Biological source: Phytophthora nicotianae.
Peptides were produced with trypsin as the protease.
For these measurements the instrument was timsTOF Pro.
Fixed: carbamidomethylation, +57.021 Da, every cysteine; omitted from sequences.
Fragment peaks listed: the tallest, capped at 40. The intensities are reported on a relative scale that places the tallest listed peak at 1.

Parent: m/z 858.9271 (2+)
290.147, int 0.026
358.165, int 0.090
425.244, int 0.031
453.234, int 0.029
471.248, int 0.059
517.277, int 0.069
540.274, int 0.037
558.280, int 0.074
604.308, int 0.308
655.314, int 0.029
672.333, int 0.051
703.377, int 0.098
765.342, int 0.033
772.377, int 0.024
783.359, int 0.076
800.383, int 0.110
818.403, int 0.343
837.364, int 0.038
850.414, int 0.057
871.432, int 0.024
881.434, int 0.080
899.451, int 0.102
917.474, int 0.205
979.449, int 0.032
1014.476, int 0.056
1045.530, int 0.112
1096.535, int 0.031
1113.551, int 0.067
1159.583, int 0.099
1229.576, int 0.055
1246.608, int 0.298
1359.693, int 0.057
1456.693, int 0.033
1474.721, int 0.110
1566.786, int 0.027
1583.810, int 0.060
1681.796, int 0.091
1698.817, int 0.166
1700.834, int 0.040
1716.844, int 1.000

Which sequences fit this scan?
* EIDISNQVDVSNLRD [almost certain, 99%]

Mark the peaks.
1716.844 is precursor, 818.403 is y(7), 604.308 is y(5), 1246.608 is y(11), 917.474 is y(8), 1045.530 is y(9), 800.383 is b(7), 1474.721 is y(13), 899.451 is b(8), 1159.583 is y(10), 703.377 is y(6), 358.165 is b(3), 881.434 is b(8)-H2O, 783.359 is b(7)-NH3, 558.280 is b(5), 517.277 is y(4), 1113.551 is b(10), 1583.810 is b(14), 471.248 is b(4), 850.414 is precursor-NH3^2, 1359.693 is y(12), 1014.476 is b(9), 1229.576 is y(11)-NH3, 540.274 is b(5)-H2O, 453.234 is b(4)-H2O, 1566.786 is b(14)-NH3, 290.147 is y(2)

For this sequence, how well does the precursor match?
m/z calculated: 858.9236. Resulting error: +4.1 ppm.

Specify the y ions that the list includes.
y2, y4, y5, y6, y7, y8, y9, y10, y11, y12 and y13.